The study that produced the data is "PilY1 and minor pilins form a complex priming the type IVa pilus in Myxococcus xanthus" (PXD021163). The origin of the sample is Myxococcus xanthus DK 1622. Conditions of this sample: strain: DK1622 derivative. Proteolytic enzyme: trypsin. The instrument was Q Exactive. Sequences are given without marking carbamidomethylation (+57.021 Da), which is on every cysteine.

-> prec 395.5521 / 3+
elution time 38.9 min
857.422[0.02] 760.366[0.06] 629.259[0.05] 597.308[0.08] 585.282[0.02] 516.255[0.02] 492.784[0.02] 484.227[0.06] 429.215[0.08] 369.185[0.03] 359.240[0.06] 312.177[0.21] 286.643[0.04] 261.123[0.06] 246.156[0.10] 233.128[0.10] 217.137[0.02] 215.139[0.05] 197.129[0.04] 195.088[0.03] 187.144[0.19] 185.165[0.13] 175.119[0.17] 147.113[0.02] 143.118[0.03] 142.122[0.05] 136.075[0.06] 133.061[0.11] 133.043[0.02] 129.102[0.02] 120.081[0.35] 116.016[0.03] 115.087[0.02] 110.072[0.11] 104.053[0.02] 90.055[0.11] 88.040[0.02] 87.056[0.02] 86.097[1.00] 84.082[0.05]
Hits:
- LTLPYLGDHR (prob. 0.99)
Modifications: none
Formula: C54H85N15O15
Mass error: -0.4 ppm
Intensity explained: 63%
Bond coverage: 7 of 9
Taxon: Myxococcus xanthus
Stretches of unproven order: L1-T2, G7-D8
Fragment assignments:
immonium L/I 86.097
y2 312.177
a2 187.144
y1 175.119
immonium H 110.072
int. PY-CO 233.128
y7²⁺ 429.215
y5 597.308
immonium Y 136.075
int. PY 261.123
y6 760.366
y4 484.227
b2 215.139
b2-H2O 197.129
y7 857.422
immonium D 88.040